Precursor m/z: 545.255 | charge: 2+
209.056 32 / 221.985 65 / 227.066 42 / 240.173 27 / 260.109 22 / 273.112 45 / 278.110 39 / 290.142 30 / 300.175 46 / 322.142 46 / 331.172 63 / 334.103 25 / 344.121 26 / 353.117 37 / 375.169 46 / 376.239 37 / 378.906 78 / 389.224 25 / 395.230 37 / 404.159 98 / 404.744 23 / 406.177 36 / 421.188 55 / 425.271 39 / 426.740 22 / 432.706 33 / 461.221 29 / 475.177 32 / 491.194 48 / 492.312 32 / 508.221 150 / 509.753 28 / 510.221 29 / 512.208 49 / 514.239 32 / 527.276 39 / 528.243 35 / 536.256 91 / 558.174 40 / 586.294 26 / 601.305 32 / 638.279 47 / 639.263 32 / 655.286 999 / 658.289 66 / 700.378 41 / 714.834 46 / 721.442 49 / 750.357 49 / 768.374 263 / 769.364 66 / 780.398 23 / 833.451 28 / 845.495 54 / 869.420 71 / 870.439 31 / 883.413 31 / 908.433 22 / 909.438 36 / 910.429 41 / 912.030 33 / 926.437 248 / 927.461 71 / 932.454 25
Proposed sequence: YGTLFSMDR, probability 99%
Modified residues: none; Calculated mass: 1088.4961 Da; Backbone bonds with an ion: 7 of 8; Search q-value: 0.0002; From protein: Transforming growth factor beta induced (TGFBI, A0AC11BFQ5); Location: 488-496; Organism: Ovis aries; Measured neutral mass: 1088.495 Da
Peak assignments:
| m/z | ion |
|---|---|
| 290.14 | y2 |
| 322.14 | b3 |
| 404.16 | y3-NH3 |
| 421.19 | y3 |
| 491.19 | y4-NH3 |
| 508.22 | y4 |
| 536.26 | precursor-H2O++ |
| 655.29 | y5 |
| 750.36 | y6-H2O |
| 768.37 | y6 |
| 869.42 | y7 |
| 908.43 | y8-H2O |
| 926.44 | y8 |

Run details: The biological source of the sample is Ovis aries. Digestion protease: trypsin. Instrument: timsTOF Pro.